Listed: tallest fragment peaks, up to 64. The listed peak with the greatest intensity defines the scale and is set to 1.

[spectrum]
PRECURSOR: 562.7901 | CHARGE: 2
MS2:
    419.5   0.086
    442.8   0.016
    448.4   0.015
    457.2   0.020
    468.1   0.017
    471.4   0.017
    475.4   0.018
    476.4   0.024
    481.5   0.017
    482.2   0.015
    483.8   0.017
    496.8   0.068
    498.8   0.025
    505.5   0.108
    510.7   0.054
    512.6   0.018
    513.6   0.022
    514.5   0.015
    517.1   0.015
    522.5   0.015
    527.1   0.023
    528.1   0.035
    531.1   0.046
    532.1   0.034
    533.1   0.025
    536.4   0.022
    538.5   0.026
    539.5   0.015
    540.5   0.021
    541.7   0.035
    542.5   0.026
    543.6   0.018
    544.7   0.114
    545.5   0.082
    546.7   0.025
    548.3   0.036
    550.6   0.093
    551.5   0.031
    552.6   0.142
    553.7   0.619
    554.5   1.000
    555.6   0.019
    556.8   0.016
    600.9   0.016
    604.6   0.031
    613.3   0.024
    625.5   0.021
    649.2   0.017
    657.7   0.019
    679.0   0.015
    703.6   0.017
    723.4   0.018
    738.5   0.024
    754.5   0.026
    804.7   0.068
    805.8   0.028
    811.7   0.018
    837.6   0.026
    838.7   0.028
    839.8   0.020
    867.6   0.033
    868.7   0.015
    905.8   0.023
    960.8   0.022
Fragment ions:
m/z 419.5: b8^2
m/z 505.5: y9^2
m/z 553.7: precursor-18^2
m/z 613.3: b6
m/z 625.5: y5
m/z 754.5: y6
m/z 837.6: b8
Top hit: DPTGEIHSIR
Est. probability: 0.95
Could also be: none
Modified residues: none
Formula: C47H77N15O17
Monoisotopic mass: 1123.5622 Da
Error: +3.1 ppm
Intensity explained: 25%
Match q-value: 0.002
Precursor neutral mass: 1123.566 Da

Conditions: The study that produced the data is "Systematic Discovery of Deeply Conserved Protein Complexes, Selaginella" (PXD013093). The specimen is from Selaginella moellendorffii. Conditions of this sample: run type: fraction series; material: green tissue; extract: native protein extract, size exclusion chromatography; fraction: SEC fraction 12. Digestion was done with trypsin. Acquisition was done on Orbitrap Fusion Lumos. Expect fragment mass errors of up to 0.5 m/z.